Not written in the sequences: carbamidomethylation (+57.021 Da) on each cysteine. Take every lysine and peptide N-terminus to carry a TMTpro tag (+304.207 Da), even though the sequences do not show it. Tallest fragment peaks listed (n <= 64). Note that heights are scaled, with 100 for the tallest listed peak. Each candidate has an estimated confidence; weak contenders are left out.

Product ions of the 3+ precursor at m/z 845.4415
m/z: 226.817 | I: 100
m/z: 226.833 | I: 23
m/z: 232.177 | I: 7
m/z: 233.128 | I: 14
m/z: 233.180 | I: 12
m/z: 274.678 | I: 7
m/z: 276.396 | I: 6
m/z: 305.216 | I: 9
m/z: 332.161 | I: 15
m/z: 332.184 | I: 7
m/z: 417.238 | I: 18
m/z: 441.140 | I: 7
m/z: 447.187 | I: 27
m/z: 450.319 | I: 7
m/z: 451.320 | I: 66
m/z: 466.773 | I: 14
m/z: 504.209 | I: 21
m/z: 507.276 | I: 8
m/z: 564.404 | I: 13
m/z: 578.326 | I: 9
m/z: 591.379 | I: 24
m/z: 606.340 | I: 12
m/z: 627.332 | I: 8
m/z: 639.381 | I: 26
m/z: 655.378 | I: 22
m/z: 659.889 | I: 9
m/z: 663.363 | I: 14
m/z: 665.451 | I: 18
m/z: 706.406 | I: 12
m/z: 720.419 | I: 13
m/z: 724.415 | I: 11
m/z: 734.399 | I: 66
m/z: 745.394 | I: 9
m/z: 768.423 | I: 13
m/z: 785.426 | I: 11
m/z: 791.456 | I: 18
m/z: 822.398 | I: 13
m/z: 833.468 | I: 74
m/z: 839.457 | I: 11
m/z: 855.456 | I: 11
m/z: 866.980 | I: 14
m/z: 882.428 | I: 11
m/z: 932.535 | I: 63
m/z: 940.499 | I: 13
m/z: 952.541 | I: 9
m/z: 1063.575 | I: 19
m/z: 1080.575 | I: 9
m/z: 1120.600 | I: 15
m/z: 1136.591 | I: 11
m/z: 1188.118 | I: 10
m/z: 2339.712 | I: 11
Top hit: DSVGAVVM[+15.9949]GPYADLAEGMK
Posterior probability: 0.85
Other possibilities: DSVGAVVMGPYADLAEGM[+15.9949]K (0.10)
Mods: oxidation on M8
Error: -1.1 ppm
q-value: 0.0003
Ion assignments (top candidate): 305.216 is whole tag; 332.161 is int PYA; 447.187 is int PYAD; 451.320 is y1; 507.276 is b2; 606.340 is b3; 639.381 is y3; 663.363 is b4; 706.406 is a5; 734.399 is b5; 768.423 is y4; 833.468 is b6; 839.457 is y5; 932.535 is b7; 952.541 is y6; 1120.600 is y8-H2O; 1136.591 is b9

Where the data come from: Protease used: trypsin. Data were collected on Orbitrap Fusion Lumos.